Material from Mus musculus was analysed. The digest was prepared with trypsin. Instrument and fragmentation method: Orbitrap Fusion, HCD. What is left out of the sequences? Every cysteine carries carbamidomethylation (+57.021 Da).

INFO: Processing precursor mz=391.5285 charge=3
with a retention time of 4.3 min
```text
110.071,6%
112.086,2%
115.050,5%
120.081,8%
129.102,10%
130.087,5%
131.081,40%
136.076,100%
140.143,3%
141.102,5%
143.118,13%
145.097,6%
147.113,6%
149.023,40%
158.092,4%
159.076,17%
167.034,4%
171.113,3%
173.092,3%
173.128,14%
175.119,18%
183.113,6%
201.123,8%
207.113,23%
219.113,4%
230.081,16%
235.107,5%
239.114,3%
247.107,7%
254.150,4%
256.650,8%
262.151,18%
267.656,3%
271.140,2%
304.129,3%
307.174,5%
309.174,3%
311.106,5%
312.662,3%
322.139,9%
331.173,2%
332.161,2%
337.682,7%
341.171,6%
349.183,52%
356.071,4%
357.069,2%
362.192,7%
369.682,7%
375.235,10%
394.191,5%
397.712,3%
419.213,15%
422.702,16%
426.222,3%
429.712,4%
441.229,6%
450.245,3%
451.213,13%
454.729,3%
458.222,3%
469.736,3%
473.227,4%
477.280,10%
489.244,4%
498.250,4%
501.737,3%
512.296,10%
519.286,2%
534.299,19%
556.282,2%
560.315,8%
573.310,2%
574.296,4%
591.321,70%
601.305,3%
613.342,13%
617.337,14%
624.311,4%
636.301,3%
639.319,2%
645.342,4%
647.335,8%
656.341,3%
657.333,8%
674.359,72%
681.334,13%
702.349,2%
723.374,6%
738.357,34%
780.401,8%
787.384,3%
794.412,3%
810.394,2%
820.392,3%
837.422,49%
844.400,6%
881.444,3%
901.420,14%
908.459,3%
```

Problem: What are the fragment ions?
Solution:
immonium R-NH3 112.086
immonium Y 136.076
y1-NH3 158.092
a2 173.128
y1 175.119
b2-H2O 183.113
b2 201.123
b3-H2O 254.150
y2 262.151
int(SAY-H2O) 304.129
int(SAY) 322.139
y3-H2O 331.173
y5-CH4SO^2+ 337.682
y3 349.183
y5^2+ 369.682
y6-CH4SO^2+ 419.213
y6^2+ 451.213
y4-H2O 573.310
y4-NH3 574.296
y4 591.321
y5-CH4SO 674.359
y5 738.357
y6-CH4SO 837.422
y6 901.420
y7-CH4SO 908.459

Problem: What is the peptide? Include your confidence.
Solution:
#1 ISAYM(ox)K(gg)SSR, probability 0.99

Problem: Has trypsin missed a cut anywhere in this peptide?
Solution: No missed sites.

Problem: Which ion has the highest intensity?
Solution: Peak at m/z 136.076, assigned immonium Y: the immonium ion of tyrosine.